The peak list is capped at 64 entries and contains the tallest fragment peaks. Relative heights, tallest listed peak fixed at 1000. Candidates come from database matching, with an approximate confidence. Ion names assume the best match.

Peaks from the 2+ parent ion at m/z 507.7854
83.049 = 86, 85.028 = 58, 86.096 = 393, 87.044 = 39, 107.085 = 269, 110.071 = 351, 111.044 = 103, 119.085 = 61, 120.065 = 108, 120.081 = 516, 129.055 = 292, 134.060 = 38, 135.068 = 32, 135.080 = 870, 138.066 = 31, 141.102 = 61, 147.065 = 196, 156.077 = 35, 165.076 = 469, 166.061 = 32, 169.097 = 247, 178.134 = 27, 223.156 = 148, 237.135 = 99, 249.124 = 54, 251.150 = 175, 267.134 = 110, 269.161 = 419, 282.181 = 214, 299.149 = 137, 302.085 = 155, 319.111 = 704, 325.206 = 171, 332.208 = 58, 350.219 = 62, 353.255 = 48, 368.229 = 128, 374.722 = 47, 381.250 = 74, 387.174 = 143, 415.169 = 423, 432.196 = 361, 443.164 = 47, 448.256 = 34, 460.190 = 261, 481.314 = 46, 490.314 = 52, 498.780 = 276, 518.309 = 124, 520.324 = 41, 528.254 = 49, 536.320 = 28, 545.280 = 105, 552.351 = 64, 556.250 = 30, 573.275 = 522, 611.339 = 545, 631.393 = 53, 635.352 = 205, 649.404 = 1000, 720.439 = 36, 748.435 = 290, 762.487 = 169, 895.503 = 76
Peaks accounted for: 120.065 = y1, 267.134 = y2, 251.150 = b2, 350.219 = b3, 520.324 = b5, 635.352 = b6, 748.435 = b7, 374.722 = b7²⁺, 895.503 = b8, 448.256 = b8²⁺, 249.124 = y2-H2O, 332.208 = b3-H2O, 223.156 = a2, 720.439 = a7, 498.780 = precursor-H2O²⁺, 86.096 = Imm-L/I, 110.071 = Imm-H, 120.081 = Imm-F
Candidate: HLVGIDIFT, 99%
Formula: C48H75N11O13
Calculated mass: 1013.5546 Da
Intensity explained: 25%
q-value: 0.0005

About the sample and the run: The sample was sourced from Homo sapiens. Sample conditions: run type: fraction series; strain: SK-N-MC expressing HLA-A*02:01; material: cells; health: Ewing sarcoma; treatment: interferon gamma; dose: 100 IU/mL; time: 24 h; extract: HLA class I peptides (bb7.2 immunoprecipitation); fraction: 1. The peptides were not produced by a protease digestion step. Fragmentation by HCD; spectra measured on Orbitrap Fusion.